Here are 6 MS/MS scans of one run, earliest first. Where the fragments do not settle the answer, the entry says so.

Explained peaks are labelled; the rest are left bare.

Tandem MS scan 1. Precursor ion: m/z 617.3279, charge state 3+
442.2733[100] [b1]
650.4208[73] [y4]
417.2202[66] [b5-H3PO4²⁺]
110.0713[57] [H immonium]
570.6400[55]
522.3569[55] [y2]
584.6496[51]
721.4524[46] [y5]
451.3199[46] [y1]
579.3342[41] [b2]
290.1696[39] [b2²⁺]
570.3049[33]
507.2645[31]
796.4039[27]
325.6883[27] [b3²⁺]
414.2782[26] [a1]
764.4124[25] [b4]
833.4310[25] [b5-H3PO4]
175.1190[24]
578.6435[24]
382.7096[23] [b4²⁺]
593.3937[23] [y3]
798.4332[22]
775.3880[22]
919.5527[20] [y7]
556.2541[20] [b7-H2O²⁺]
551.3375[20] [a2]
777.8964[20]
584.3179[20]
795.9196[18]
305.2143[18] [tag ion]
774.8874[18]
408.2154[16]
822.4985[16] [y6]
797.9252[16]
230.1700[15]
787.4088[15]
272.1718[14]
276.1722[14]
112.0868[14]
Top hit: (+304.21)-HHANS(+79.97)PTAGAAK(+304.21), probability 90%

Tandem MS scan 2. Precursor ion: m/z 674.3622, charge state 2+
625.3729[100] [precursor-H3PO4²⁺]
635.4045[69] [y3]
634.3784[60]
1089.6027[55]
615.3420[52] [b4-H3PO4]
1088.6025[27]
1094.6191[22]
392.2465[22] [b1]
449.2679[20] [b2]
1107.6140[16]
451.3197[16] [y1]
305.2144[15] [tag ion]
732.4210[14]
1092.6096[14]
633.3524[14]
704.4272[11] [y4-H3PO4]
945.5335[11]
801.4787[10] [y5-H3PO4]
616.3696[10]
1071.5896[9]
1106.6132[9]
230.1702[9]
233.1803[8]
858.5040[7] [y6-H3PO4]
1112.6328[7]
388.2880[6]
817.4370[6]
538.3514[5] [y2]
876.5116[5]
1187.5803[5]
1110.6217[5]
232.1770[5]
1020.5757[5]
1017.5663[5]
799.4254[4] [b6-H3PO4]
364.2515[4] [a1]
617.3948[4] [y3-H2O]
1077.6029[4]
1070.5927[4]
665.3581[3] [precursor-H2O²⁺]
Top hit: (+304.21)-SGPS(+79.97)PSK(+304.21), probability 99%

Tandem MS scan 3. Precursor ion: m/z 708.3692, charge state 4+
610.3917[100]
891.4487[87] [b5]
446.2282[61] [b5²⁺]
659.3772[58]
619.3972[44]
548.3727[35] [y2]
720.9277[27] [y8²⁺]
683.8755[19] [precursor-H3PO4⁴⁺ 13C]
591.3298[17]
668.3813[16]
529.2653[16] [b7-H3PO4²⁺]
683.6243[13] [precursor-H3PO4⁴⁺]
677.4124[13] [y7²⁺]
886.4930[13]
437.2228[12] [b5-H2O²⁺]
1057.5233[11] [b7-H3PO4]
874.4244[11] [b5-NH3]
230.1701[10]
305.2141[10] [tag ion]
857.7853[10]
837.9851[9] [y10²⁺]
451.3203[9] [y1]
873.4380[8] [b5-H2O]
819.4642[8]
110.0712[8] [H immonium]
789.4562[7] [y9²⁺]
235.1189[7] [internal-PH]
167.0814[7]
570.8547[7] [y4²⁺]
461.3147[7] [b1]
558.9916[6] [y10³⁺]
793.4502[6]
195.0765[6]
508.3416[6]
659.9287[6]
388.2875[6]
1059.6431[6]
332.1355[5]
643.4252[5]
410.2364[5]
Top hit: (+304.21)-REEGDPS(+79.97)PHSGGVC(+57.02)K(+304.21)PK(+304.21) picked at isotope +1, probability 99%

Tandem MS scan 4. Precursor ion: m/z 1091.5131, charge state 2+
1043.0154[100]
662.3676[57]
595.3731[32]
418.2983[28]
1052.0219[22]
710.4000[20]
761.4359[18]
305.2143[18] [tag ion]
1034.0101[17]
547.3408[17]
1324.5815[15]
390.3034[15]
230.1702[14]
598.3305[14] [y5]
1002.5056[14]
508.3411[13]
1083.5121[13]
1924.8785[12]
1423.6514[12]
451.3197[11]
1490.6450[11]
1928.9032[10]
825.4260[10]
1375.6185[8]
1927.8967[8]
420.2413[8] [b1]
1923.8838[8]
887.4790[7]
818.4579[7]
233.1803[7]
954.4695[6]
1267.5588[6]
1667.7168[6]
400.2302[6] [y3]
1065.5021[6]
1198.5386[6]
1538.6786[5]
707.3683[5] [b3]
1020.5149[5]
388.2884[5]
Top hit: (+304.21)-DTWLQSASSHS(+79.97)PTPQR, probability 35% or (+304.21)-DTWLQS(+79.97)ASSHSPTPQR, probability 10% or (+304.21)-DTWLQSAS(+79.97)SHSPTPQR, probability 10% or (+304.21)-DTWLQSASS(+79.97)HSPTPQR, probability 10%

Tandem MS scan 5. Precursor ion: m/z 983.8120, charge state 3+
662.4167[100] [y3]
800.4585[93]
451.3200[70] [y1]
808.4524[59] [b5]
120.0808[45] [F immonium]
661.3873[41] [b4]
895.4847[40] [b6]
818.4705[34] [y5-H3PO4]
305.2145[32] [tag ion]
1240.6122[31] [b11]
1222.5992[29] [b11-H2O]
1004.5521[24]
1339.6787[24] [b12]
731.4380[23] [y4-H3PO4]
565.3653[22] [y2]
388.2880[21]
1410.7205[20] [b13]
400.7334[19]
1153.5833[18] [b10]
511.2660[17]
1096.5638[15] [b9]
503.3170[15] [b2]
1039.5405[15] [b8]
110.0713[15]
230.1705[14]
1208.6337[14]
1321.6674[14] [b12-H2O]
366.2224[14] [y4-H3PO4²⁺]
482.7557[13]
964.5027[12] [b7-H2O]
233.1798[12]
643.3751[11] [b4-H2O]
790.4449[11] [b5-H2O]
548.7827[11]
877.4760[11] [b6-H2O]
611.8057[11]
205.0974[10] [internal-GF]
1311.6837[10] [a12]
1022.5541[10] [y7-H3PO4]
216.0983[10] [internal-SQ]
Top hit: (+304.21)-PTGTFSSGGGSVASQGFGFSS(+79.97)PNK(+304.21), probability 98%

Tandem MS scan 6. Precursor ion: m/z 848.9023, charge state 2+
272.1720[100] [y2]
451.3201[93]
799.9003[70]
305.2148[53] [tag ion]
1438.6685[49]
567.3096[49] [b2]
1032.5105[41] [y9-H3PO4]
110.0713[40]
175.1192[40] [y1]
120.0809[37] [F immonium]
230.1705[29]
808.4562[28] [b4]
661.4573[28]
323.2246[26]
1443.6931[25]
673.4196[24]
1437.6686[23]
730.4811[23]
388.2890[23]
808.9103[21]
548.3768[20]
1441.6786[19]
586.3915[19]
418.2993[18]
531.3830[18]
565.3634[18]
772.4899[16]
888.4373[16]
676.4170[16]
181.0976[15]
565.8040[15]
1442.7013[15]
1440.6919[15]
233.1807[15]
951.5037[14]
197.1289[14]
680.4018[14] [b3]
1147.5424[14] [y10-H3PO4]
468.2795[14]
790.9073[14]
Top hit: (+304.21)-FDLQFSTDS(+79.97)PR, probability 85% or (+304.21)-FDLQFS(+79.97)TDSPR, probability 10%

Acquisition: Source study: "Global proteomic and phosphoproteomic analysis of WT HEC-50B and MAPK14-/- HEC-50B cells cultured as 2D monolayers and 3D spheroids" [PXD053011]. Biological source: Homo sapiens. The study asks how 3D spheroid culture, which mimics malignant peritoneal effusion, changes the proteome and phosphoproteome of high grade endometrial carcinoma cells, and whether the kinase MAPK14 (p38a) is needed for these changes. Wild type and MAPK14 knockout HEC-50B cells were grown as 2D monolayers or 3D spheroids for 12 days in biological triplicate, then TMTpro 16plex labelled and pooled. These runs are the phosphopeptide-enriched fractions of the pooled plex. CSK lysis, reduction/alkylation, LysC/trypsin digestion, TMTpro 16plex labelling, pooling, high pH reversed-phase fractionation, Fe-NTA phosphopeptide enrichment; nanoLC on Aurora C18, 100 min gradient, Orbitrap Exploris 480 turboTMTpro, HCD. Conditions of this sample: strain: HEC-50B; material: cells; time: 12 days culture; extract: phosphopeptides (Fe-NTA enrichment); mixed conditions: wild type and MAPK14 knockout, 2D monolayer and 3D spheroid; fraction: 4. Protein digestion was performed with trypsin. For these measurements the instrument was Orbitrap Exploris 480 and fragmentation was done by HCD.